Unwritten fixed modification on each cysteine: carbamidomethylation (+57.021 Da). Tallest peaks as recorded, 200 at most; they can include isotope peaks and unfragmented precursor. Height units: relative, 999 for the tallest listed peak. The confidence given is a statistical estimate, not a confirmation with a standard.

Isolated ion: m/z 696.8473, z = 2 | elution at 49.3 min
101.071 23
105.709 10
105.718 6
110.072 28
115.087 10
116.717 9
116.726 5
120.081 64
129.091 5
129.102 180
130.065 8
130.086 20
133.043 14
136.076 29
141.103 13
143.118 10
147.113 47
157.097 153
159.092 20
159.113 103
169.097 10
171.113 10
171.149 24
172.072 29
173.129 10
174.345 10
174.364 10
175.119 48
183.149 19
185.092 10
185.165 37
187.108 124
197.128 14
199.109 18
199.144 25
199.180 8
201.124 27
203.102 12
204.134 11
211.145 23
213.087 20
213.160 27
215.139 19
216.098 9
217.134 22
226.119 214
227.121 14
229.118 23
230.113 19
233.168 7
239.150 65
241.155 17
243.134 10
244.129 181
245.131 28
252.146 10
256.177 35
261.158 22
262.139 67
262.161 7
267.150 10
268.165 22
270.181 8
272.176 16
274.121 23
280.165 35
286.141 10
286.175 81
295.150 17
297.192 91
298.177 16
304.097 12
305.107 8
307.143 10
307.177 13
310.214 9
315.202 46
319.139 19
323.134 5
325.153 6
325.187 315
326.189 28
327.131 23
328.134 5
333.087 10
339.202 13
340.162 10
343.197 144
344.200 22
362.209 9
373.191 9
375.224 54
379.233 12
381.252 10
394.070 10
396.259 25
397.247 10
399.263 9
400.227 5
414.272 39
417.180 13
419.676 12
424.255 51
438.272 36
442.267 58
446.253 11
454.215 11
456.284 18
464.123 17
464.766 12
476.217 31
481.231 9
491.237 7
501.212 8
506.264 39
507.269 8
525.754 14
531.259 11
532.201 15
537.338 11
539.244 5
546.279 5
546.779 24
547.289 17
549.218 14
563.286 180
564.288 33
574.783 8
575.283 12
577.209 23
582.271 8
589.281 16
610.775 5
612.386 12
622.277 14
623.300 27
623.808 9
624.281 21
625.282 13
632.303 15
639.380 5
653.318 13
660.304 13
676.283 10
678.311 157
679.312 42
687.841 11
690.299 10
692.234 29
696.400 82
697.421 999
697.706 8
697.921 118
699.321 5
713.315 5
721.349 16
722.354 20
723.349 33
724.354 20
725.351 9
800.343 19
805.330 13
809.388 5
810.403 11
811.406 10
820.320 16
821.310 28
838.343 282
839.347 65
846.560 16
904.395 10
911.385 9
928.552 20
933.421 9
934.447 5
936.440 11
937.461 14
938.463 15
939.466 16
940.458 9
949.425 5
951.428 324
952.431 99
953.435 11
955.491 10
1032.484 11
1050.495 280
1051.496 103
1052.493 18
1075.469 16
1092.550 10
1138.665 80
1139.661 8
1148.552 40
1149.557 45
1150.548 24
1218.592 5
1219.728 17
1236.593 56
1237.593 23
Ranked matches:
1. GVSVVICN[Deamidated]GMLDK [0.99]
Elemental formula: C58H101N15O20S2
Explained intensity: 56%
Protein match: Uncharacterized protein (PSYICH_LOCUS665, A0A9P0CKB1)
Position in protein: 317-329
Observed mass: 1391.680 Da
Order not shown by the fragments: G1-V2
Identified fragments: 147.113 is y_1, 262.139 is y_2, 375.224 is y_3, 506.264 is y_4, 563.286 is y_5, 678.311 is y_6, 838.343 is y_7, 419.676 is y_7^2+, 951.428 is y_8, 476.217 is y_8^2+, 1050.495 is y_9, 525.754 is y_9^2+, 1149.557 is y_10, 575.283 is y_10^2+, 1236.593 is y_11, 157.097 is b_2, 244.129 is b_3, 343.197 is b_4, 442.267 is b_5, 130.086 is y_1-NH3, 660.304 is y_6-H2O, 821.310 is y_7-NH3, 933.421 is y_8-H2O, 1032.484 is y_9-H2O, 1218.592 is y_11-H2O, 226.119 is b_3-H2O, 325.187 is b_4-H2O, 424.255 is b_5-H2O, 537.338 is b_6-H2O, 129.102 is a_2, 315.202 is a_4, 414.272 is a_5, 687.841 is parent-H2O^2+, 159.113 is int(VS-CO), 169.097 is int(VS-H2O), 171.149 is int(VV-CO), 185.165 is int(VI-CO), 187.108 is int(VS), 199.144 is int(VV), 201.124 is int(LD-CO), 213.160 is int(VI), 229.118 is int(LD), 245.131 is int(ML), 268.165 is int(VSV-H2O), 274.121 is int(IC), 286.175 is int(VSV), 304.097 is int(N[Deamidated]GM), 333.087 is int(CN[Deamidated]G), 373.191 is int(VIC), 399.263 is int(SVVI), 417.180 is int(N[Deamidated]GML), 464.123 is int(CN[Deamidated]GM), 133.043 is immonium C(cam), 227.121 is b_3-H2O isotope, 326.189 is b_4-H2O isotope, 344.200 is b_4 isotope, 507.269 is y_4 isotope, 564.288 is y_5 isotope, 679.312 is y_6 isotope, 839.347 is y_7 isotope, 952.431 is y_8 isotope, 953.435 is y_8 2nd isotope, 1051.496 is y_9 isotope, 1052.493 is y_9 2nd isotope, 1237.593 is y_11 isotope

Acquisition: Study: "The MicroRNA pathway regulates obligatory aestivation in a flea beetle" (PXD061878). In terms of species, the sample is from Psylliodes chrysocephalus. Sample conditions: material: whole body, adult females (pool of 4). The enzyme used for digestion was trypsin. Acquired on Q Exactive with HCD.